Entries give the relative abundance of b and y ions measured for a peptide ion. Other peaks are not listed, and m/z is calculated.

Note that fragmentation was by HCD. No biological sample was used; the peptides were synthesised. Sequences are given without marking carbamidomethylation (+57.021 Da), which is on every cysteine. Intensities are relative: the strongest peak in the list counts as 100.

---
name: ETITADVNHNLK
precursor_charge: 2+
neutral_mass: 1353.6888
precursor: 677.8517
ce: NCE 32
mass: [147.1128, 231.0975, 260.1969, 344.1816, 362.7086, 374.2398, 420.2221, 445.2293, 455.7407, 506.2645, 511.2987, 562.8066, 613.3304, 625.3416, 631.2933, 724.4100, 839.4370, 910.4741, 1011.5218, 1095.5065, 1124.6058, 1208.5906, 1225.6536]
y: [14, 53, 7, 6, 3, 23, 7, 6, 14, 30, 35, 13, 4, 37, 2, 32, 57, 74, 100, 2, 16, 1, 1]
assignment: ["y1+", "b2+", "y2+", "b3+", "y6++", "y3+", "y7++", "b4+", "y8++", "y9++", "y4+", "y10++", "y11++", "y5+", "b6+", "y6+", "y7+", "y8+", "y9+", "b10+", "y10+", "b11+", "y11+"]

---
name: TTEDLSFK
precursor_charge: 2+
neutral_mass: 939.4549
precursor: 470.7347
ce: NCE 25
mass: [147.1128, 203.1026, 294.1812, 381.2133, 420.2109, 447.1722, 494.2973, 609.3243, 738.3668, 839.4146]
y: [4, 38, 6, 9, 12, 2, 11, 22, 100, 26]
assignment: ["y1+", "b2+", "y2+", "y3+", "y7++", "b4+", "y4+", "y5+", "y6+", "y7+"]

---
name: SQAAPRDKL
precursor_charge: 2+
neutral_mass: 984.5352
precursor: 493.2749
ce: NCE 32
mass: [132.1019, 216.0979, 260.1969, 287.1350, 314.6925, 350.2110, 358.1721, 385.7296, 449.7589, 531.3250, 628.3777, 699.4148, 726.3529, 770.4519, 854.4479]
y: [3, 48, 1, 25, 2, 1, 3, 2, 2, 1, 44, 31, 2, 100, 2]
assignment: ["y1+", "b2+", "y2+", "b3+", "y5++", "y6++", "b4+", "y7++", "y8++", "y4+", "y5+", "y6+", "b7+", "y7+", "b8+"]

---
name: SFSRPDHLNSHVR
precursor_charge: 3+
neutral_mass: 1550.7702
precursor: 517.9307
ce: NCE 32
mass: [175.1190, 206.1268, 235.1077, 249.6428, 274.1874, 306.6642, 363.2063, 411.2463, 414.1934, 431.7357, 470.7354, 478.2408, 489.2492, 498.2783, 527.7569, 537.7756, 571.2729, 612.3212, 615.8262, 639.8024, 659.3422, 689.3365, 690.3206, 725.4053, 732.8763, 827.3795, 862.4642, 940.4636, 1054.5065, 1074.5439, 1141.5385]
y: [17, 2, 7, 3, 6, 5, 11, 9, 58, 16, 13, 7, 4, 33, 13, 9, 4, 100, 3, 3, 58, 2, 57, 33, 12, 49, 6, 2, 1, 3, 1]
assignment: ["y1+", "y3++", "b2+", "y4++", "y2+", "y5++", "y6++", "y3+", "b7++", "y7++", "b8++", "b4+", "y8++", "y4+", "b9++", "y9++", "b10++", "y5+", "y10++", "b11++", "y11++", "b12++", "b6+", "y6+", "y12++", "b7+", "y7+", "b8+", "b9+", "y9+", "b10+"]

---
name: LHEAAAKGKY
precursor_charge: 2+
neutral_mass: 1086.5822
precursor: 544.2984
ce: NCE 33
mass: [251.1503, 310.1761, 367.1976, 380.1928, 451.2299, 453.7614, 487.7563, 495.2926, 522.2671, 566.3297, 593.3042, 637.3668, 708.4039, 721.3992, 837.4465, 974.5054]
y: [100, 9, 10, 38, 8, 26, 75, 9, 7, 7, 8, 9, 25, 7, 65, 6]
assignment: ["b2+", "y2+", "y3+", "b3+", "b4+", "b9++", "y9++", "y4+", "b5+", "y5+", "b6+", "y6+", "y7+", "b7+", "y8+", "y9+"]